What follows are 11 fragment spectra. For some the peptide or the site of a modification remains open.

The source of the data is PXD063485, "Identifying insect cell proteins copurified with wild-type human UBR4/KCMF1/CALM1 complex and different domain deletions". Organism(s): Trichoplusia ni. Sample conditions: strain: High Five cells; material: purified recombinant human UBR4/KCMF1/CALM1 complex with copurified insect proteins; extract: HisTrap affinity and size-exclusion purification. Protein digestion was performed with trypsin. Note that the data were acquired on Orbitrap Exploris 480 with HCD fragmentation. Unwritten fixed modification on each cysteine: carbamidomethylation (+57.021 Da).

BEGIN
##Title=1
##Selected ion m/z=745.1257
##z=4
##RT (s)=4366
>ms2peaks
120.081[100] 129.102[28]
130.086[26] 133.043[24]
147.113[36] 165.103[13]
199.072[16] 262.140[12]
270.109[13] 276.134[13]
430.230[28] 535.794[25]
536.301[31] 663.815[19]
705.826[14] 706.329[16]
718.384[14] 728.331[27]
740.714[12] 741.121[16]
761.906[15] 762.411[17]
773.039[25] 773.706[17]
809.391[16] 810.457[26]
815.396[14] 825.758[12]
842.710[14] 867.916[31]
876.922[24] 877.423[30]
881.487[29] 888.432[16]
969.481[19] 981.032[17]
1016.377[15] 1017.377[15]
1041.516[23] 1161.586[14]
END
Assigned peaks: 147.11: y1 +K; 810.46: y8; 881.49: y9 +A; 1041.52: y10 +C; 761.91: y15²⁺; 728.33: b14²⁺; 876.92: b17²⁺ +PLS; 129.10: y1-H2O; 130.09: y1-NH3; 867.92: b17-H2O²⁺; 133.04: immonium C(cam); 762.41: y15²⁺ iso1; 877.42: b17²⁺ iso1
Peptide matches:
1. GADVNRM[Oxidation]TALGDHTPLSLACAGGHVDVVK, tentative, 60%

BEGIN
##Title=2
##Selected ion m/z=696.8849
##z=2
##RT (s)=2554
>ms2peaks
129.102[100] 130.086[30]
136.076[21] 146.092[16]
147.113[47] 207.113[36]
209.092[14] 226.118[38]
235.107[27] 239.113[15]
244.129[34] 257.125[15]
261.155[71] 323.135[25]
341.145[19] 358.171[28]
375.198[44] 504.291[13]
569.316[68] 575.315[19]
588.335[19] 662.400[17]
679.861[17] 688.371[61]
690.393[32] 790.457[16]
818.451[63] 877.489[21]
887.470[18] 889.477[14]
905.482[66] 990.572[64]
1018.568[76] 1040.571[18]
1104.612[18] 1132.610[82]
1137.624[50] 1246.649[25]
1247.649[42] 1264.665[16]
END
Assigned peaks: 147.11: y1 +K; 261.16: y2 +N; 375.20: y3 +N; 575.32: y5 +SL; 889.48: y8 +SVQ; 235.11: b2 +AY; 504.29: b4 +LR; 690.39: b6 +SV; 818.45: b7 +Q; 905.48: b8 +S; 1018.57: b9 +L; 1132.61: b10 +N; 1246.65: b11 +N; 129.10: y1-H2O; 130.09: y1-NH3; 244.13: y2-NH3; 358.17: y3-NH3; 887.47: b8-H2O; 207.11: a2; 662.40: a6; 790.46: a7; 877.49: a8; 990.57: a9; 1104.61: a10; 688.37: precursor-NH3²⁺; 136.08: immonium Y
Peptide matches:
1. AYLRSVQSLNNK, firm, 99%
Modified residues: none
Explained intensity: 74%
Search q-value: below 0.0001
Organism: Trichoplusia ni

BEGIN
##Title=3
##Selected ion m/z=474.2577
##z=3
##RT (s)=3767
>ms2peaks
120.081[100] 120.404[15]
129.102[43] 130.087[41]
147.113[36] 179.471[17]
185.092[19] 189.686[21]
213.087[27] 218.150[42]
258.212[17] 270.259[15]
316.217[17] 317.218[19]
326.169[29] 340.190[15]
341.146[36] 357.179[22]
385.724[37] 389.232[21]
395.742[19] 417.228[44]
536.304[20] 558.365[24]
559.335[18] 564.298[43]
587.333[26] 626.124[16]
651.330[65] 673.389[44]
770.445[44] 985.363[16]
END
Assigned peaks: 147.11: y1 +K; 218.15: y2 +A; 317.22: y3 +V; 558.37: y5 +QI; 673.39: y6 +D; 770.45: y7 +P; 385.72: y7²⁺; 417.23: b3 +M[Oxidation]RI; 564.30: b4 +F; 651.33: b5 +S; 326.17: b5²⁺; 129.10: y1-H2O; 130.09: y1-NH3; 587.33: b5-CH4SO; 389.23: a3; 536.30: a4; 185.09: internal SP; 213.09: internal PD; 341.15: internal PDQ; 357.18: internal DQI; 120.08: immonium F
Peptide matches:
1. M[Oxidation]RIFSPDQIVAK, firm, 99%
Modified residues: oxidation on M1
Explained intensity: 81%
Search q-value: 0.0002
Organism: Trichoplusia ni

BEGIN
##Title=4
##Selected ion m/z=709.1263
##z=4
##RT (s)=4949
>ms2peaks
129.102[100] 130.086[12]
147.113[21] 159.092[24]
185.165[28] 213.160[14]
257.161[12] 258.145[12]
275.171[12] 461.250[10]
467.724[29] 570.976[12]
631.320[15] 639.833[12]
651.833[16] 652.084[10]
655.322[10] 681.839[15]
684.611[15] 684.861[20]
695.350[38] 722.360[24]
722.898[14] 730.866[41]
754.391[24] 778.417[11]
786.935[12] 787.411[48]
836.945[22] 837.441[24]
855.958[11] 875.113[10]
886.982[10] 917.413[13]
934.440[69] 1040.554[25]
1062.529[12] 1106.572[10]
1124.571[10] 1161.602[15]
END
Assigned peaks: 147.11: y1 +K; 275.17: y2 +Q; 461.25: y3 +W; 722.36: y5 +NF; 934.44: y7 +PD; 467.72: y7²⁺; 1062.53: y8 +K; 1161.60: y9 +V; 722.90: y12²⁺ +ALV; 786.94: y13²⁺ +Q; 1040.55: y18²⁺; 213.16: b2 +VL; 754.39: b6; 1124.57: b10; 631.32: b11²⁺ +H; 695.35: b12²⁺ +Q; 730.87: b13²⁺ +A; 787.41: b14²⁺ +L; 836.95: b15²⁺ +V; 129.10: y1-H2O; 130.09: y1-NH3; 257.16: y2-H2O; 258.15: y2-NH3; 917.41: y7-NH3; 1106.57: b10-H2O; 185.17: a2; 159.09: immonium W; 837.44: b15²⁺ iso1
Peptide matches:
1. VLQEHFPSSVHQALVVKPDNFWQK, firm, 99%
Modified residues: none
Explained intensity: 82%
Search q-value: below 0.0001
Organism: Trichoplusia ni

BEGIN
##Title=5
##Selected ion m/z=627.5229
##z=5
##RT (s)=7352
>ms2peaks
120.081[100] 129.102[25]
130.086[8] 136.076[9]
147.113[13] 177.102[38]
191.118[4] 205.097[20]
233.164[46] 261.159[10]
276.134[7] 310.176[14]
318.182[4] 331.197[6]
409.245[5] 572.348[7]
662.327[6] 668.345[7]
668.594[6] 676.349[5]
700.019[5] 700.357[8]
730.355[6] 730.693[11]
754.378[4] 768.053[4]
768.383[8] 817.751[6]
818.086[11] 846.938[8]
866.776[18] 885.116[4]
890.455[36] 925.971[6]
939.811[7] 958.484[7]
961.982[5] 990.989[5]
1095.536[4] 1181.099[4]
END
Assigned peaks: 147.11: y1 +K; 310.18: y2 +Y; 409.25: y3 +V; 846.94: y15²⁺; 890.46: y16²⁺ +S; 925.97: y17²⁺ +A; 817.75: y22³⁺; 866.78: y23³⁺ +F; 958.48: y26³⁺ +GFA; 261.16: b2 +LF; 318.18: b3 +G; 129.10: y1-H2O; 130.09: y1-NH3; 233.16: a2; 177.10: internal FG-CO; 205.10: internal FG; 276.13: internal GFA; 120.08: immonium F; 136.08: immonium Y; 818.09: y22³⁺ iso1
Peptide matches:
1. LFGFAFARLMEASGATLRDGAHELYVYK, good, 90%
Modified residues: none
Explained intensity: 77%
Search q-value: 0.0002
Organism: Trichoplusia ni

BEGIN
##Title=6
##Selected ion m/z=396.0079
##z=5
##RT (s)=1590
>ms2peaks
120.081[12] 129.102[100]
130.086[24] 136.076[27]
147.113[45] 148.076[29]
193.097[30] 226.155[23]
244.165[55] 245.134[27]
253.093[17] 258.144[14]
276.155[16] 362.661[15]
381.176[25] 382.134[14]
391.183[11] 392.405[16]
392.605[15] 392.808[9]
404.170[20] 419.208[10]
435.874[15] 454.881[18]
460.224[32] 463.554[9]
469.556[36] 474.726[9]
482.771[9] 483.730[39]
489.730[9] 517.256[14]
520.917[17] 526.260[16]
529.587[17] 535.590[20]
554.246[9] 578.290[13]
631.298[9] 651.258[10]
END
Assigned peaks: 147.11: y1 +K; 244.17: y2 +P; 253.09: b2 +HD; 382.13: b3 +E; 362.66: b5²⁺ +WR; 435.87: b10³⁺; 469.56: b11³⁺ +T; 535.59: b13³⁺ +PT; 578.29: b14³⁺ +K; 129.10: y1-H2O; 130.09: y1-NH3; 226.16: y2-H2O; 392.41: precursor-H2O⁵⁺; 392.61: precursor-NH3⁵⁺; 392.81: precursor-NH3⁵⁺ iso1
Peptide matches:
1. HDEWRPAERQTPTKPK, firm, 99%
Modified residues: none
Explained intensity: 49%
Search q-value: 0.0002
Organism: Trichoplusia ni

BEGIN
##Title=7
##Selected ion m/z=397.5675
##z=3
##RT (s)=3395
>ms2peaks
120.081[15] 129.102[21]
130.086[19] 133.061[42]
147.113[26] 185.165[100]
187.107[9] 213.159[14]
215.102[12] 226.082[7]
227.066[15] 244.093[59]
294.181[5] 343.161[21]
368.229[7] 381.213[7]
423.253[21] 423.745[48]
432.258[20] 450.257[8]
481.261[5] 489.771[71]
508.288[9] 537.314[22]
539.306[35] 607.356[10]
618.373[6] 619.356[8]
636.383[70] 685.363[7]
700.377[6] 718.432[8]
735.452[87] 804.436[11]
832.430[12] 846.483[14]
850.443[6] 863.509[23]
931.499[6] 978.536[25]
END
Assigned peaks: 147.11: y1 +K; 294.18: y2 +F; 381.21: y3 +S; 537.31: y4 +R; 636.38: y5 +V; 735.45: y6 +V; 368.23: y6²⁺; 863.51: y7 +Q; 432.26: y7²⁺; 978.54: y8 +D; 489.77: y8²⁺; 539.31: y9²⁺ +V; 213.16: b2 +LV; 129.10: y1-H2O; 130.09: y1-NH3; 618.37: y5-H2O; 619.36: y5-NH3; 846.48: y7-NH3; 423.25: y7-H2O²⁺; 423.75: y7-NH3²⁺; 481.26: y8-NH3²⁺; 185.17: a2; 187.11: internal VD-CO; 215.10: internal VD; 244.09: internal DQ; 343.16: internal VDQ; 120.08: immonium F
Peptide matches:
1. LVDQVVRSFK, firm, 99%
Modified residues: none
Explained intensity: 84%
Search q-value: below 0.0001
Organism: Trichoplusia ni

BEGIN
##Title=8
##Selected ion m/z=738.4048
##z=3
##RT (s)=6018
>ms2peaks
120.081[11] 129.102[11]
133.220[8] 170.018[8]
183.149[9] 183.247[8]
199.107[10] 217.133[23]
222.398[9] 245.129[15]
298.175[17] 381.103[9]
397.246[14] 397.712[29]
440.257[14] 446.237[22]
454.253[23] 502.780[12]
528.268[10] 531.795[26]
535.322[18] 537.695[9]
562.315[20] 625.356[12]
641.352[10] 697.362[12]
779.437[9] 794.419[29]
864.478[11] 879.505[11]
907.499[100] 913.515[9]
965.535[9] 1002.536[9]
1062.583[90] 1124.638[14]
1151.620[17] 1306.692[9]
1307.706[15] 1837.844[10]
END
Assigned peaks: 535.32: y4; 864.48: y7 +TEV; 965.54: y8 +T; 1062.58: y9 +P; 531.80: y9²⁺; 1306.69: y11 +PF; 298.18: b3 +LPS; 779.44: b7; 907.50: b8 +Q; 454.25: b8²⁺; 502.78: b9²⁺ +P; 1151.62: b10 +F; 129.10: y1-H2O; 183.15: a2; 879.51: a8; 199.11: internal PT; 217.13: internal PF-CO; 245.13: internal PF; 528.27: internal PTTEV; 641.35: internal PTTEVL; 120.08: immonium F
Peptide matches:
1. LPSPRDLQPFPTTEVLQFK, good, 90%
Modified residues: none
Explained intensity: 64%
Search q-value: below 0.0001
Organism: Trichoplusia ni

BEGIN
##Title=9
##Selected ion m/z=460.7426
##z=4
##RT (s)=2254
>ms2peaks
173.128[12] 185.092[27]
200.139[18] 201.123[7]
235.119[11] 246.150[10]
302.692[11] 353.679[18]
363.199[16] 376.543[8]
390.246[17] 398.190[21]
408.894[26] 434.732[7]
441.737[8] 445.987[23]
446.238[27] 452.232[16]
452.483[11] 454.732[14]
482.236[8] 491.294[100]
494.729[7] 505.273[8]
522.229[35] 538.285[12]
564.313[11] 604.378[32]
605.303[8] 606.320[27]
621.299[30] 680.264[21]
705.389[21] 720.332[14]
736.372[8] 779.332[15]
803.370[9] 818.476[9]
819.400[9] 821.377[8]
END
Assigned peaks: 390.25: y3 +RSK; 505.27: y4 +D; 606.32: y5 +T; 705.39: y6 +V; 818.48: y7 +I; 538.29: y14³⁺; 200.14: a2
Peptide matches:
1. NIERIGSHDIVTDRSK, good, 90%
Modified residues: none
Explained intensity: 16%
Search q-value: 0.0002
Organism: Trichoplusia ni

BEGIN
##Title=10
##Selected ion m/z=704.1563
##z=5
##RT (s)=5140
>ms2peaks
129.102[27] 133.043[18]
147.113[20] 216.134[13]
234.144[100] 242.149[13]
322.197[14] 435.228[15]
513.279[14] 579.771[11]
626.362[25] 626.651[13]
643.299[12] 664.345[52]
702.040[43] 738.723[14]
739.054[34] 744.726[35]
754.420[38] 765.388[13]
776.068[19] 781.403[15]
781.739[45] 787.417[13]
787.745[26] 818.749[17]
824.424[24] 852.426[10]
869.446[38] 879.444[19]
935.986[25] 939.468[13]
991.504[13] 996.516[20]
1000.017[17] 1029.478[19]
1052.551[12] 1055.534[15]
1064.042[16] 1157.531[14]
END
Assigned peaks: 147.11: y1 +K; 234.14: y2 +S; 939.47: y16²⁺; 626.65: y16³⁺; 664.35: y17³⁺ +L; 1052.55: y18²⁺ +L; 702.04: y18³⁺; 744.73: y19³⁺ +Q; 787.42: y20³⁺ +Q; 242.15: b2 +LQ; 513.28: b4 +RD; 626.36: b5 +L; 754.42: b6 +Q; 869.45: b7 +D; 435.23: b7²⁺; 1029.48: b8 +C; 1157.53: b9 +Q; 643.30: b10²⁺ +Q; 129.10: y1-H2O; 216.13: y2-H2O; 852.43: b7-NH3; 133.04: immonium C(cam); 787.75: y20³⁺ iso1
Peptide matches:
1. LQRDLQDCQQQLLDEQSTRLRLAMEVDSK, good, 90%
Modified residues: only the fixed ones
Explained intensity: 64%
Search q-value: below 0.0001
Organism: Trichoplusia ni

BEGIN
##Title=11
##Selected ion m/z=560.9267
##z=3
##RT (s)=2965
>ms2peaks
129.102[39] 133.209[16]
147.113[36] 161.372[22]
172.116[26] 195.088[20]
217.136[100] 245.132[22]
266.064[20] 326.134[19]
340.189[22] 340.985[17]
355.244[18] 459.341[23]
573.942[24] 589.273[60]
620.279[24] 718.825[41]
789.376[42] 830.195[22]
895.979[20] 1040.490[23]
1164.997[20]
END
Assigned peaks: 147.11: y1 +K; 789.38: y7; 1040.49: y10 +GGH; 589.27: y11²⁺ +H; 718.83: y13²⁺ +CV; 245.13: b2 +MI; 129.10: y1-H2O; 217.14: a2; 195.09: internal HG; 340.19: internal PEL
Peptide matches:
1. MICVHGGHPELMGDK, good, 90%
Modified residues: only the fixed ones
Explained intensity: 60%
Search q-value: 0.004
Organism: Trichoplusia ni